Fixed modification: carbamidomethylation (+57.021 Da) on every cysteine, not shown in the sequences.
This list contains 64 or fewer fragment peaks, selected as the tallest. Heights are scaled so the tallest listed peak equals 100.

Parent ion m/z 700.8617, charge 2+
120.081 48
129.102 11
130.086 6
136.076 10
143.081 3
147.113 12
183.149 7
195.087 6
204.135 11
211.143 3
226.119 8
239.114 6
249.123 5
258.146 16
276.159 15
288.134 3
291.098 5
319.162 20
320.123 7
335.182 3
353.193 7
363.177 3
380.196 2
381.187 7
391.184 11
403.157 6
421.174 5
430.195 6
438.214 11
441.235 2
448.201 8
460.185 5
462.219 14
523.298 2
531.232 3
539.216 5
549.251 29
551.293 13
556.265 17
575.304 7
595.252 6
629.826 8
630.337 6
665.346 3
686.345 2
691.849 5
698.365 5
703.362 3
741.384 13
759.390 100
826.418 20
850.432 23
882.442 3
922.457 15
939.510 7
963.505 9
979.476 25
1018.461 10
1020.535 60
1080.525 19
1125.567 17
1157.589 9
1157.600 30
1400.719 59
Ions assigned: {"147.11": "y1", "276.16": "y2", "391.18": "y3", "462.22": "y4", "575.30": "y5", "703.36": "y6", "850.43": "y7", "963.51": "y8", "1020.54": "y9", "1157.60": "y10", "629.83": "y11++", "665.35": "y12++", "143.08": "b2", "381.19": "b4", "438.21": "b5", "551.29": "b6", "698.37": "b7", "826.42": "b8", "939.51": "b9", "1125.57": "b11", "129.10": "y1-H2O", "130.09": "y1-NH3", "258.15": "y2-H2O", "686.35": "y6-NH3", "226.12": "b3-H2O", "363.18": "b4-H2O", "353.19": "a4", "523.30": "a6", "691.85": "precursor-H2O++", "1400.72": "precursor", "195.09": "int HG", "239.11": "int TH", "120.08": "immonium F"}
Peptide: AATHGIFQLADEK
Reliability: 99%
Other possibilities: n/a
Modified residues: none; Chemical formula: C62H97N17O20; Monoisotopic mass: 1399.7096 Da; Share of listed intensity explained: 55%; Cleavages seen: 12 of 12; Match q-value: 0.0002; Organism: Trichoplusia ni; Precursor neutral mass: 1399.709 Da; Order not fixed by the main ion series: none

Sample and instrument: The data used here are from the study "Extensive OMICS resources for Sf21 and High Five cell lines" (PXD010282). Species in the dataset: Spodoptera frugiperda and Trichoplusia ni. Conditions of this sample: strain: High Five; material: cells; extract: tryptic peptides, high pH reversed-phase prefractionated; method: MaxQuant Andromeda peak list, HCD FTMS. Protease used: trypsin. The peak lists were processed by MaxQuant, which moves fragments of known charge to their 1+ m/z.